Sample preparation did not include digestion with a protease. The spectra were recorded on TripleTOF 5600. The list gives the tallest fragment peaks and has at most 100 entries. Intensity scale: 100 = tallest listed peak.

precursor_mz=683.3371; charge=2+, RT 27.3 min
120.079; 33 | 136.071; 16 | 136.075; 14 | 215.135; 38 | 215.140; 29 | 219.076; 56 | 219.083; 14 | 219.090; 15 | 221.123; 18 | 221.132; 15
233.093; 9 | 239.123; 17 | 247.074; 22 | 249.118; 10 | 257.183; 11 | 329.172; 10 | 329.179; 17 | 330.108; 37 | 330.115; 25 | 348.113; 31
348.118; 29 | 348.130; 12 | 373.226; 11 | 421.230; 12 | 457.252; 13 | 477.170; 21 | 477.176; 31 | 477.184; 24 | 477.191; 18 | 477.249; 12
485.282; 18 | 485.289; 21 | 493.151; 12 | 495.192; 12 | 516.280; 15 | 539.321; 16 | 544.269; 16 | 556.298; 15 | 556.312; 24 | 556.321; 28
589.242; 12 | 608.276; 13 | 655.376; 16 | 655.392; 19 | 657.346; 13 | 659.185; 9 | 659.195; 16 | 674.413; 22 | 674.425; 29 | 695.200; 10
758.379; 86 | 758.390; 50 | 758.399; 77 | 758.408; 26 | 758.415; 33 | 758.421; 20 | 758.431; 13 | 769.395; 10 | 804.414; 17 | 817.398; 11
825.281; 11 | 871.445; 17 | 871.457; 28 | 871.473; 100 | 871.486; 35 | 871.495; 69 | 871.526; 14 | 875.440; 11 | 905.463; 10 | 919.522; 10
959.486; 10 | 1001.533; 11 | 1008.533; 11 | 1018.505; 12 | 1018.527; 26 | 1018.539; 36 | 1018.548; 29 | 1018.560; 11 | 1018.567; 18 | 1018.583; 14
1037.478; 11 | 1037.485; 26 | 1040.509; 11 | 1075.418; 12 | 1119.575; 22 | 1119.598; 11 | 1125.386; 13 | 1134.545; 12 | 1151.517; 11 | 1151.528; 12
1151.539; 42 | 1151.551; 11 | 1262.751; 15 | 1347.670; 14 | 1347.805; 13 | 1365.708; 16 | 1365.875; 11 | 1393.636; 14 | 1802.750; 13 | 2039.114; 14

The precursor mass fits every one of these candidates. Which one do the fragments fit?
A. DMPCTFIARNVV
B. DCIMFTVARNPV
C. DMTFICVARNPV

C
Count the b and y ions that match: 3 for A, 7 for B and 15 for C.

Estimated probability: 0.99
Marked peaks:
120.079 F immonium
215.140 y2
219.083 a2
247.074 b2
329.179 y3
330.115 b3-H2O
348.118 b3
477.184 b4-H2O
485.282 y4
495.192 b4
556.321 y5
608.276 b5
655.392 y6
758.399 y7
871.486 y8
1001.533 y9-NH3
1018.548 y9
1037.485 b9
1119.598 y10
1151.539 b10